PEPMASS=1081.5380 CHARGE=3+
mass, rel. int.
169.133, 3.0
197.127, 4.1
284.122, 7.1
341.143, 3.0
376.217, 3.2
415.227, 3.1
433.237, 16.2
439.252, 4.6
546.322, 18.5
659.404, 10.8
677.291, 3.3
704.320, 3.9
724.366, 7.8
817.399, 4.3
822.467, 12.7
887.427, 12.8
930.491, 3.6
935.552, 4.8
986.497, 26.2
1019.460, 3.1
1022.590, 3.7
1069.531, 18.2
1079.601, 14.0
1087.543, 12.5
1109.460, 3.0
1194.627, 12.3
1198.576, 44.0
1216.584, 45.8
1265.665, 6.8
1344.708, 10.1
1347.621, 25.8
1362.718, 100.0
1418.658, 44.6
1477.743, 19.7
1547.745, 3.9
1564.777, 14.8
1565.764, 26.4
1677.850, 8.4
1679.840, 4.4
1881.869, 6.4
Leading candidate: PVIEGPMYVTEMAFLSDPADGSLYILGTQK 99%
Mods: none; Formula: C147H228N32O46S2; Calculated monoisotopic mass: 3241.5927 Da; Explained intensity: 89%; Cleavages seen: 23 of 29; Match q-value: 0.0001; Protein match: Serine/threonine-protein kinase/endoribonuclease IRE2 (ERN2, Q76MJ5); Taxon: Homo sapiens; Neutral mass: 3241.592 Da; Cleavage: one end was not made by the enzyme; Order taken from the database: P1-V2, I3-E4, G5-M7, T28-K30
Marked peaks: [(376.217, "y3"), (433.237, "y4"), (546.322, "y5"), (659.404, "y6"), (822.467, "y7"), (935.552, "y8"), (1022.590, "y9"), (1079.601, "y10"), (1194.627, "y11"), (1265.665, "y12"), (1362.718, "y13"), (1477.743, "y14"), (1564.777, "y15"), (1677.850, "y16"), (197.127, "b2"), (439.252, "b4"), (724.366, "b7"), (887.427, "b8"), (986.497, "b9"), (1087.543, "b10"), (1216.584, "b11"), (1347.621, "b12"), (1418.658, "b13"), (415.227, "y4-H2O"), (1344.708, "y13-H2O"), (1069.531, "b10-H2O"), (1198.576, "b11-H2O"), (169.133, "a2"), (284.122, "EGP internal"), (341.143, "PADG internal")]

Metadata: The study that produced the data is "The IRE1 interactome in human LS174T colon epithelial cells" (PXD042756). Species: Homo sapiens. Sample details: strain: LS174T; material: colon epithelial cell line. Proteins were digested with trypsin. Mass spectrometer: Q Exactive. Where isotope peaks gave a fragment's charge, it was converted to its singly charged m/z.